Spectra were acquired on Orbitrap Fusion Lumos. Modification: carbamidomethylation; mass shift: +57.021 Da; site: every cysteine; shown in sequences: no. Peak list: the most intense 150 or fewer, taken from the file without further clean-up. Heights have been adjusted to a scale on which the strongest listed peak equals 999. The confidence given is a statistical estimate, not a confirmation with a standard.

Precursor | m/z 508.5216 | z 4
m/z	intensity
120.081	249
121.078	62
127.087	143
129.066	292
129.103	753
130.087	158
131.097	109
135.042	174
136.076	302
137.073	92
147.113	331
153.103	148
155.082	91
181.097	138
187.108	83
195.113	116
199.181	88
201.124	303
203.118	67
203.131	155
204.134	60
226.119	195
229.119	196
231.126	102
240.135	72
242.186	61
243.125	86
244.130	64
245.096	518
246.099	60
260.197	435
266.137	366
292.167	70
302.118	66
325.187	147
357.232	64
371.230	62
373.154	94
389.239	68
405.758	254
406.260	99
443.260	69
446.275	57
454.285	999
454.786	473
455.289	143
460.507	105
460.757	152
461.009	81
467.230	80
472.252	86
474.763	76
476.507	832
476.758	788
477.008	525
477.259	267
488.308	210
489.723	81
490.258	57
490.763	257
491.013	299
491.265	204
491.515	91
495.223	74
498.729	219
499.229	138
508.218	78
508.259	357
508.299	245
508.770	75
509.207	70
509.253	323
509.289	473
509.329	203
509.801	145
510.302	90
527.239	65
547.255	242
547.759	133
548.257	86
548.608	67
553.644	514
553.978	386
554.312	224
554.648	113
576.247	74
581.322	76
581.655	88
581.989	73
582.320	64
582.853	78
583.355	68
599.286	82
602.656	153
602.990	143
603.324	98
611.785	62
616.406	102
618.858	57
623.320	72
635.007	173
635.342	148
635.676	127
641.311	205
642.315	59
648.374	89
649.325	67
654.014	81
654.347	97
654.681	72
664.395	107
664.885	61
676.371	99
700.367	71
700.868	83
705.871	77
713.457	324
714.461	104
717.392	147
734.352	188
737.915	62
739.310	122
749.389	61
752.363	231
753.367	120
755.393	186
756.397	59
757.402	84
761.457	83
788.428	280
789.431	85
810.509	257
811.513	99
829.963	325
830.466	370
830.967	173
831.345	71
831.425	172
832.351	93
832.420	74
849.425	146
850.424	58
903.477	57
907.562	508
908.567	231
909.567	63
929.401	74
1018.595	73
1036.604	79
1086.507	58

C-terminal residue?
The residue is lysine (K).

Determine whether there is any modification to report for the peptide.
Yes. Present: oxidation on M4.

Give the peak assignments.
mz,ion
147.113,y1 +K
260.197,y2 +L
389.239,y3 +E
488.308,y4 +V
616.406,y5 +K
713.457,y6 +P
357.232,y6^2+
810.509,y7 +P
405.758,y7^2+
907.562,y8 +P
454.285,y8^2+
1036.604,y9 +E
582.853,y10^2+ +K
443.260,y11^3+ +Y
737.915,y12^2+ +F
829.963,y14^2+ +PS
553.644,y14^3+
903.477,y15^2+ +M[Oxidation]
602.656,y15^3+
635.007,y16^3+ +P
476.507,y16^4+
654.014,y17^3+ +G
490.763,y17^4+
129.066,b2 +AG
226.119,b3 +P
373.154,b4 +M[Oxidation]
129.103,y1-18
130.087,y1-17
242.186,y2-18
371.230,y3-18
1018.595,y9-18
489.723,b9-17^2+
292.167,internal PPP
302.118,internal GPM[Oxidation]
495.223,internal PSFY
576.247,internal PM[Oxidation]PSF
623.320,internal PSFYK
648.374,internal PPPKVE
664.395,internal PPKVEL
739.310,internal PM[Oxidation]PSFY
752.363,internal PSFYKE
120.081,imm(F)
136.076,imm(Y)
406.260,y7^2+ M+1
454.786,y8^2+ M+1
455.289,y8^2+ M+2
476.758,y16^4+ M+1
477.008,y16^4+ M+2
477.259,y16^4+ M+3
491.013,y17^4+ M+1
491.265,y17^4+ M+2
491.515,y17^4+ M+3
553.978,y14^3+ M+1
554.312,y14^3+ M+2
554.648,y14^3+ M+3
583.355,y10^2+ M+1
602.990,y15^3+ M+1
603.324,y15^3+ M+2
635.342,y16^3+ M+1
635.676,y16^3+ M+2
654.347,y17^3+ M+1
654.681,y17^3+ M+2
714.461,y6 M+1
753.367,internal PSFYKE M+1
811.513,y7 M+1
830.466,y14^2+ M+1
830.967,y14^2+ M+2
908.567,y8 M+1
909.567,y8 M+2

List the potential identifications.
1. AGPM[Oxidation]PSFYKEPPPKVELK: confident, 99%